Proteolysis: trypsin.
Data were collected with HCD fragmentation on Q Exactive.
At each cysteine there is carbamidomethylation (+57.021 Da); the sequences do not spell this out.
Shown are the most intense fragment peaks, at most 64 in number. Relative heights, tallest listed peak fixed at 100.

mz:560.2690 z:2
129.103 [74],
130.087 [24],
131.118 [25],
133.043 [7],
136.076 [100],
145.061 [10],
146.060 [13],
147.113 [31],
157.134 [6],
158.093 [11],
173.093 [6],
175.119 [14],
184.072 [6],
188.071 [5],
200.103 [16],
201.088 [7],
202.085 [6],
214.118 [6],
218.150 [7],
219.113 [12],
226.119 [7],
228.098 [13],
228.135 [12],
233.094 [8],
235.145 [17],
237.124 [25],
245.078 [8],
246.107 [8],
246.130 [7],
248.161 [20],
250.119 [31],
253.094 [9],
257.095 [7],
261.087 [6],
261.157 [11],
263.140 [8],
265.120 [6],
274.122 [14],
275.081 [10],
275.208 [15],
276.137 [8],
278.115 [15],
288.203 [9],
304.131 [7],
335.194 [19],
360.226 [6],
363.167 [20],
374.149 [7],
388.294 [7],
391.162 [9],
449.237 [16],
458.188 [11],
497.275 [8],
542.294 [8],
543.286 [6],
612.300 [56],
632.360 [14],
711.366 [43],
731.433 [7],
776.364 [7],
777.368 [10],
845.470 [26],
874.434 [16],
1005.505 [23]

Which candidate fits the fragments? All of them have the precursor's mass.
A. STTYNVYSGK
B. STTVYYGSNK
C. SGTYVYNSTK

C, which is SGTYVYNSTK. Looking at matched b and y ions, we get 1 for A, 2 for B and 9 for C.

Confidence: 99%
Interpreted peaks: 129.103: y1-H2O; 130.087: y1-NH3; 136.076: immonium Y; 145.061: b2; 147.113: y1; 228.098: b3-H2O; 246.107: b3; 248.161: y2; 335.194: y3; 391.162: b4-H2O; 449.237: y4; 612.300: y5; 711.366: y6; 874.434: y7